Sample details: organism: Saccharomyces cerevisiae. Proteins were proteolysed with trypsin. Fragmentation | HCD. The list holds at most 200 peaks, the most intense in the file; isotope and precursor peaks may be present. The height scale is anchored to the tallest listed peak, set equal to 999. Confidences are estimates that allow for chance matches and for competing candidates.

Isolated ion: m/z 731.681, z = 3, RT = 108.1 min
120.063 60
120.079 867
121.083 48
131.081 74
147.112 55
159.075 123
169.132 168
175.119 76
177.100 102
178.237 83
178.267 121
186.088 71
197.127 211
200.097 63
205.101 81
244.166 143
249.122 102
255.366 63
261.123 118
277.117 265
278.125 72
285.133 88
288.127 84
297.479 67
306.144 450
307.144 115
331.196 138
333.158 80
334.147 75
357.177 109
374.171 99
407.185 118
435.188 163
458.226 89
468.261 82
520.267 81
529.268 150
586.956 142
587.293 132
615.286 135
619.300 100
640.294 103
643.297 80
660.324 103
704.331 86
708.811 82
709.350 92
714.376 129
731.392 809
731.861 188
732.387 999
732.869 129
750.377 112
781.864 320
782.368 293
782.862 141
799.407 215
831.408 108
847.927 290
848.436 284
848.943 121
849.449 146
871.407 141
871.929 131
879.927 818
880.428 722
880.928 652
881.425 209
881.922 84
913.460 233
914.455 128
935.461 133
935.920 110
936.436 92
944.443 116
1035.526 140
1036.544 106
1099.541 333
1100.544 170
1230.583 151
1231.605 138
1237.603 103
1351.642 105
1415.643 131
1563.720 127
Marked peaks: 147.112 = y(1), 244.166 = y(2), 331.196 = y(3), 468.261 = y(4), 615.286 = y(5), 799.407 = y(7), 913.460 = y(8), 1099.541 = y(9), 1230.583 = y(10), 1415.643 = y(12), 781.864 = y(13)(2+), 831.408 = y(14)(2+), 879.927 = y(15)(2+), 944.443 = y(16)(2+), 159.075 = b(2), 306.144 = b(3), 435.188 = b(4), 1237.603 = y(11)-CH4SO, 847.927 = y(15)-CH4SO(2+), 871.407 = y(15)-NH3(2+), 935.461 = y(16)-H2O(2+), 935.920 = y(16)-NH3(2+), 131.081 = a(2), 169.132 = internal PV-CO, 186.088 = internal NA, 197.127 = internal PV, 249.122 = internal FE-CO, 277.117 = internal FE, 374.171 = internal FEP, 120.079 = Imm-F, 121.083 = Imm-F+i, 307.144 = b(3)+i, 782.368 = y(13)(2+)+i, 848.436 = y(15)-CH4SO(2+)+i, 848.943 = y(15)-CH4SO(2+)+2i, 849.449 = y(15)-CH4SO(2+)+3i, 880.428 = y(15)(2+)+i, 880.928 = y(15)(2+)+2i, 881.425 = y(15)(2+)+3i, 1100.544 = y(9)+i
Putative peptide: TGFEPVFNAMWNALM[+15.9949]HSPK
Estimated probability: 0.99
Mods: oxidation on M15
Elemental formula: C100H145N25O27S2
Monoisotopic mass: 2192.0183 Da
Cleavages seen: 15 of 18
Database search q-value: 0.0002
Order not shown by the fragments: T1-G2, N8-A9, A13-L14